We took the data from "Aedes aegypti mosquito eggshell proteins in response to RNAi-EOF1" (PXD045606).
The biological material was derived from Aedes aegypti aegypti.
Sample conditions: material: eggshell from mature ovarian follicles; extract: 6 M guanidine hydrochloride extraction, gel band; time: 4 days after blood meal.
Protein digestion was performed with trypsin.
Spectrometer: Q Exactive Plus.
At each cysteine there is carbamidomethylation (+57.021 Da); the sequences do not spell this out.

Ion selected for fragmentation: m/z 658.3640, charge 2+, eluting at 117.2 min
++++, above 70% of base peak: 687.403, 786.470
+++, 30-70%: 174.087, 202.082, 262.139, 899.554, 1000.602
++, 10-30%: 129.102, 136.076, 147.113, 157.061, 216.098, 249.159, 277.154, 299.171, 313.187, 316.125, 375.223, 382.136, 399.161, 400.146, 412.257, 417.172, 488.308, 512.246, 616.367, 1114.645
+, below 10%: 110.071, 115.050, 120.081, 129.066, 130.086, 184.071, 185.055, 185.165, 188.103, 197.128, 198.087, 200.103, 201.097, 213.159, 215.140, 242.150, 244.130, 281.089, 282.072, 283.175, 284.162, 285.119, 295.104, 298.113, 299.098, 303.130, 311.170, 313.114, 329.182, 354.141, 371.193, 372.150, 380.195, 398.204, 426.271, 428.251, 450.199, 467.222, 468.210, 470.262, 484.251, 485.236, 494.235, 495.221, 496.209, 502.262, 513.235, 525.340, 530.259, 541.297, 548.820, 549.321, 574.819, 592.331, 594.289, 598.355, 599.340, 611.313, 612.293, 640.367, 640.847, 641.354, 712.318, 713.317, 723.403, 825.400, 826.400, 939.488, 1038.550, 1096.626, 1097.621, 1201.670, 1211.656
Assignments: 147.113 [y1] | 262.139 [y2] | 375.223 [y3] | 488.308 [y4] | 616.367 [y5] | 687.403 [y6] | 786.470 [y7] | 899.554 [y8] | 1000.602 [y9] | 1114.645 [y10] | 1201.670 [y11] | 202.082 [b2] | 316.125 [b3] | 417.172 [b4] | 530.259 [b5] | 129.102 [y1-H2O] | 130.086 [y1-NH3] | 244.130 [y2-H2O] | 598.355 [y5-H2O] | 599.340 [y5-NH3] | 1096.626 [y10-H2O] | 1097.621 [y10-NH3] | 548.820 [y10-H2O++] | 592.331 [y11-H2O++] | 184.071 [b2-H2O] | 185.055 [b2-NH3] | 298.113 [b3-H2O] | 299.098 [b3-NH3] | 399.161 [b4-H2O] | 400.146 [b4-NH3] | 512.246 [b5-H2O] | 513.235 [b5-NH3] | 611.313 [b6-H2O] | 612.293 [b6-NH3] | 174.087 [a2] | 502.262 [a5] | 185.165 [internal-LV-CO] | 188.103 [internal-NT-CO] | 197.128 [internal-TL-H2O] | 198.087 [internal-NT-H2O] | 200.103 [internal-AQ] | 213.159 [internal-LV] | 215.140 [internal-TL] | 216.098 [internal-NT] | 242.150 [internal-QL] | 285.119 [internal-SNT-H2O] | 299.171 [internal-VAQ] | 303.130 [internal-SNT] | 311.170 [internal-NTL-H2O] | 313.187 [internal-AQL] | 329.182 [internal-NTL] | 412.257 [internal-LVAQ] | 426.271 [internal-AQLL] | 428.251 [internal-NTLV] | 470.262 [internal-QLLD] | 549.321 [y10-H2O++ 13C]
Likeliest peptide: NSNTLVAQLLDK
Chance of being right: 0.99
Alternatives: none found
Precursor mass error: -0.7 ppm
Backbone bonds with an ion: 11 of 11
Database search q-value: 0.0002
Order taken from the database: none